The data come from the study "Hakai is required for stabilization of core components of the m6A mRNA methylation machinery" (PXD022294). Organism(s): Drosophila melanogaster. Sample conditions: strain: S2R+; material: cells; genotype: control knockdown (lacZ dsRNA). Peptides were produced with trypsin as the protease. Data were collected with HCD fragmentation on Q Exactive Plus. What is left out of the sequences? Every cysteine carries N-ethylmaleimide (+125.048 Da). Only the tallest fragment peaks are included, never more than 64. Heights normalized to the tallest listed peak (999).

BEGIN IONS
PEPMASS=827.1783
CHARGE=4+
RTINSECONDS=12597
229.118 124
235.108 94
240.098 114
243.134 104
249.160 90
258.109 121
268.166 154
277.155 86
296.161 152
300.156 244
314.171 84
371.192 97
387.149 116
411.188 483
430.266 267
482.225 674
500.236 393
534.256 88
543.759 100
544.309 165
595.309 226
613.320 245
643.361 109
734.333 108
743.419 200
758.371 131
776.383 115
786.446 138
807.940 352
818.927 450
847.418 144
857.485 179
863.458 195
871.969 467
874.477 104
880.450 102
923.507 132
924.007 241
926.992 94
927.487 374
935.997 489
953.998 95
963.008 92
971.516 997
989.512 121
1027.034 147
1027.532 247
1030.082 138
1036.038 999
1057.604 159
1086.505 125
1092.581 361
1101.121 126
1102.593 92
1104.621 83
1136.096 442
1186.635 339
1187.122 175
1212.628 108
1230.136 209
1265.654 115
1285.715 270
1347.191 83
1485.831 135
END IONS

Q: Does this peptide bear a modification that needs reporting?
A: No modifications to list.

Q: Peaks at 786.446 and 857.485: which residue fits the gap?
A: The two peaks differ by 71.039; this matches alanine (A), residue mass 71.037.

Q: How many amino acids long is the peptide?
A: 31 residues.

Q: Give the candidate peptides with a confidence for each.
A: EAIDAIYASTSLEAQQESIVESLANKNPSVK
How sure: 90%

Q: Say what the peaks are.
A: 229.12 (int. ID), 235.11 (int. YA), 240.10 (int. QE-18), 243.13 (int. LE), 249.16 (int. IY-28), 258.11 (int. QE), 277.16 (int. IY), 296.16 (b3-18), 300.16 (int. AID), 314.17 (b3), 371.19 (int. AIDA), 411.19 (b4-18), 430.27 (y4), 482.23 (b5-18), 500.24 (b5), 544.31 (y5), 595.31 (b6-18), 613.32 (b6), 643.36 (y12(2+)), 743.42 (y14(2+)), 758.37 (b7-18), 776.38 (b7), 786.45 (y7), 807.94 (y15(2+)), 847.42 (b8), 857.49 (y8), 863.46 (y16-17(2+)), 871.97 (y16(2+)), 926.99 (y17-18(2+)), 927.49 (y17-17(2+)), 936.00 (y17(2+)), 963.01 (y18-17(2+)), 971.52 (y18(2+)), 1027.03 (y19-18(2+)), 1027.53 (y19-17(2+)), 1036.04 (y19(2+)), 1057.60 (y10), 1092.58 (y20(2+)), 1136.10 (y21(2+)), 1186.64 (y11), 1230.14 (y23(2+)), 1265.65 (y24(2+)), 1285.72 (y12), 1347.19 (y25(2+)), 1485.83 (y14)

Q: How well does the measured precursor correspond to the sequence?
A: The error is +5.0 ppm, given a calculated m/z of 827.1741.

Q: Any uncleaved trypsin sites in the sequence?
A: 1, located after K26.